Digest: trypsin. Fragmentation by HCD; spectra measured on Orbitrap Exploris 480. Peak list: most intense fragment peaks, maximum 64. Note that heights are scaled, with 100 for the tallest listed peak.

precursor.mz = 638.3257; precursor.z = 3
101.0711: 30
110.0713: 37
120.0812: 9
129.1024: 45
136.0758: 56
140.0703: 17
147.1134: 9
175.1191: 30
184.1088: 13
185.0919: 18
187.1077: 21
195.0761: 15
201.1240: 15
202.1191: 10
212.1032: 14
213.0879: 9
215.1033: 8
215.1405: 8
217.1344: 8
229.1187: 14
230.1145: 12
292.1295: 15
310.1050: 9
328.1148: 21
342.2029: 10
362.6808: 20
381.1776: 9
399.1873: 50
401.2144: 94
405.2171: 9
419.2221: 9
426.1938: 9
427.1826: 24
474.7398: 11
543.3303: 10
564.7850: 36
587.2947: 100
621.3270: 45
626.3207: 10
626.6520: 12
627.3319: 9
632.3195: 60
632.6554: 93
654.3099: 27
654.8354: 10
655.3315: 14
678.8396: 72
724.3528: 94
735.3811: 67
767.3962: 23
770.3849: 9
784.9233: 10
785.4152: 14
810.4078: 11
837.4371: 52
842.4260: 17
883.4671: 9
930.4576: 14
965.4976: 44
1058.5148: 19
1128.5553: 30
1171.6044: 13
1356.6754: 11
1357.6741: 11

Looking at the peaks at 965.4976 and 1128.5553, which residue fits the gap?
Observed difference: 163.0577. Matching residue: tyrosine (Y). Residue mass: 163.0633.

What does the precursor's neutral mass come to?
Applying (m/z − 1.00728) × 3 yields 1911.955 Da.

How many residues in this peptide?
15 residues.

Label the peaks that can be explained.
101.0711 is a1, 110.0713 is H immonium, 136.0758 is Y immonium, 175.1191 is y1, 187.1077 is int(DV-CO), 201.1240 is int(ID-CO), 202.1191 is a2, 212.1032 is b2-H2O, 213.0879 is b2-NH3, 215.1033 is int(DV), 229.1187 is int(ID), 230.1145 is b2, 292.1295 is int(YQ), 328.1148 is b3-NH3, 342.2029 is int(IDL), 362.6808 is y5 2+, 401.2144 is y3, 405.2171 is int(LYQ), 419.2221 is y6 2+, 426.1938 is b4-H2O, 427.1826 is b4-NH3, 474.7398 is y7-NH3 2+, 564.7850 is y8 2+, 587.2947 is y4, 621.3270 is y9 2+, 632.3195 is p-H2O 3+, 632.6554 is p-NH3 3+, 654.3099 is b6-H2O, 654.8354 is b11-H2O 2+, 655.3315 is b11-NH3 2+, 678.8396 is y10 2+, 724.3528 is y5, 735.3811 is y11 2+, 767.3962 is b7-H2O, 784.9233 is y12 2+, 837.4371 is y6, 842.4260 is y13 2+, 930.4576 is b8-H2O, 965.4976 is y7, 1058.5148 is b9-H2O, 1128.5553 is y8, 1171.6044 is b10-H2O, 1356.6754 is y10, 1357.6741 is y10 isotope

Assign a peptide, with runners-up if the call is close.
QTDVIDLYQLHWPER (confidence 99%)